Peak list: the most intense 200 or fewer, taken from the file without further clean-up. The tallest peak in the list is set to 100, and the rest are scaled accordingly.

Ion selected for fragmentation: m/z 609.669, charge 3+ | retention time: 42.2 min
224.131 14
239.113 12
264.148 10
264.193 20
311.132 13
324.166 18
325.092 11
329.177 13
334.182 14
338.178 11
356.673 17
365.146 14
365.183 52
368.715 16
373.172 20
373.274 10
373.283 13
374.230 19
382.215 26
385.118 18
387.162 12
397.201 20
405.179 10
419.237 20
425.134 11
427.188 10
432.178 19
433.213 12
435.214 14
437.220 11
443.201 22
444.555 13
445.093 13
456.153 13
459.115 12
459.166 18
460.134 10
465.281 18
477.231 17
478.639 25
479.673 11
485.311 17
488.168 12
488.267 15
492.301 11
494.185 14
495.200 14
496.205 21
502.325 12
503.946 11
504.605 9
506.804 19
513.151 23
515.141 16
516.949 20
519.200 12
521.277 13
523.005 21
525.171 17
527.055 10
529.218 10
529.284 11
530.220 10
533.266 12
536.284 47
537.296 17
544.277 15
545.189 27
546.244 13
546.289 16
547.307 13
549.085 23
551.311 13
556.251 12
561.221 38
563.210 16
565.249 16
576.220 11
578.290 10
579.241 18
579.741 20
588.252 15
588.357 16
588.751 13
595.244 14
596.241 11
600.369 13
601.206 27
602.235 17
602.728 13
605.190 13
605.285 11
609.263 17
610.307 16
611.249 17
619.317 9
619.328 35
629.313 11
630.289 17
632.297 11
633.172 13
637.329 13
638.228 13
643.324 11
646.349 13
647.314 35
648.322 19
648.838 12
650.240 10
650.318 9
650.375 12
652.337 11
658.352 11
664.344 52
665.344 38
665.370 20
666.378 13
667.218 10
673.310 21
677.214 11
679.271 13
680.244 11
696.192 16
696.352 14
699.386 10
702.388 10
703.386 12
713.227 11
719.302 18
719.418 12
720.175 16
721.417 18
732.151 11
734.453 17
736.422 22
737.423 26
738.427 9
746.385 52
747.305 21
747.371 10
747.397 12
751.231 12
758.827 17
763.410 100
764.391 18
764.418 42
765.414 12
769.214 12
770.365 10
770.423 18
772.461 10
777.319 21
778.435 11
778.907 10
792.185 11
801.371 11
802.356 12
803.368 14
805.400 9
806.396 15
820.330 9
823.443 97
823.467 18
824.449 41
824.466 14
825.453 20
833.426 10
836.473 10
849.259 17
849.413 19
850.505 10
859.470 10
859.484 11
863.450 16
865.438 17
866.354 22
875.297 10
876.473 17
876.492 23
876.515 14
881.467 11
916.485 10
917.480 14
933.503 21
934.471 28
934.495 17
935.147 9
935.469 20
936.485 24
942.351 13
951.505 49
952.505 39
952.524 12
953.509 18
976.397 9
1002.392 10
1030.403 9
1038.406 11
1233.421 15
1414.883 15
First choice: NIHK(+43.01)QVIQSAYEIIK (prob. 85%); another sequence or form (prob. 15%)
PTMs: carbamylation on K4
Molecular formula: C82H135N23O24
Calculated monoisotopic mass: 1826.0050 Da
Share of listed intensity explained: 23%
Bonds covered: 8 of 14
Observed mass: 1825.985 Da
Marked peaks: 324.166 -> b5-NH3++, 368.715 -> y6++, 373.283 -> y3+, 382.215 -> b6++, 477.231 -> internal AYEI, 502.325 -> y4+, 536.284 -> b4+, 537.296 -> b9-H2O++, 646.349 -> b5-H2O+, 647.314 -> b5-NH3+, 648.322 -> b5-NH3+ isotope, 664.344 -> b5+, 665.344 -> b5+ isotope, 736.422 -> y6+, 746.385 -> b6-NH3+, 763.410 -> b6+, 764.418 -> b6+ isotope, 765.414 -> b6+ 2nd isotope, 823.467 -> y7+, 824.466 -> y7+ isotope, 859.470 -> b7-NH3+, 876.515 -> b7+, 933.503 -> y8-H2O+, 934.471 -> y8-NH3+, 935.469 -> y8-NH3+ isotope, 951.505 -> y8+, 952.505 -> y8+ isotope, 953.509 -> y8+ 2nd isotope

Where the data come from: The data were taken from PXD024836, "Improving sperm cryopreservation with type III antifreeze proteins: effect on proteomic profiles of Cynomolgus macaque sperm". The digesting enzyme was trypsin. What were the spectra measured on? timsTOF Pro.